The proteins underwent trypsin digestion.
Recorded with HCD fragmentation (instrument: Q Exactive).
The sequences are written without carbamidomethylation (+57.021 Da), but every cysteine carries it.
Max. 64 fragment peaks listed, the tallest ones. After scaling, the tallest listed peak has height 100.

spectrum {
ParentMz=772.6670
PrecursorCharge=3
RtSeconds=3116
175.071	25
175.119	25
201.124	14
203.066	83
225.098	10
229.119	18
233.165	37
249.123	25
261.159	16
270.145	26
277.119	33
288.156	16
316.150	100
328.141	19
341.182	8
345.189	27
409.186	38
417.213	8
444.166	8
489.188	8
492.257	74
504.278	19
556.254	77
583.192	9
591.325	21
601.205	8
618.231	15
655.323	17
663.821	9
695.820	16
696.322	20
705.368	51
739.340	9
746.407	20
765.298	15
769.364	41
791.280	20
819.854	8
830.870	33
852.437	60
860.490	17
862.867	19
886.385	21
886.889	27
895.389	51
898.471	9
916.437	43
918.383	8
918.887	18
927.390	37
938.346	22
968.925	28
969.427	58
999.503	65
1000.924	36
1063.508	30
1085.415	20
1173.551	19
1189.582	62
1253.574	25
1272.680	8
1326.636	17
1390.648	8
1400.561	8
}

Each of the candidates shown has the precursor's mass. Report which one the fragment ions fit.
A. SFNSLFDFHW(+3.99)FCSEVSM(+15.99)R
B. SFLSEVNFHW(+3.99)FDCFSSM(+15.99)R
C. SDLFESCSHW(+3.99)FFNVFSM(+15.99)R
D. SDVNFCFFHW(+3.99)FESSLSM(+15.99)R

Answer: C

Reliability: 90%
Peak assignments: a2+ at 175.071, y1+ at 175.119, b2+ at 203.066, a3+ at 288.156, b3+ at 316.150, y3-CH4SO+ at 345.189, y3+ at 409.186, y4-CH4SO+ at 492.257, y4+ at 556.254, y5-CH4SO+ at 591.325, y5+ at 655.323, y10-CH4SO++ at 663.821, y10++ at 695.820, y10++ iso1 at 696.322, y6-CH4SO+ at 705.368, y11++ at 739.340, y6+ at 769.364, y13-CH4SO++ at 830.870, y7-CH4SO+ at 852.437, y13++ at 862.867, y14-CH4SO++ at 895.389, y7+ at 916.437, y14-H2O++ at 918.383, y14-NH3++ at 918.887, y14++ at 927.390, y15-CH4SO++ at 968.925, y15-CH4SO++ iso1 at 969.427, y8-CH4SO+ at 999.503, y15++ at 1000.924, y8+ at 1063.508, y9-CH4SO+ at 1189.582, y9+ at 1253.574, y10-CH4SO+ at 1326.636, y10+ at 1390.648, b11+ at 1400.561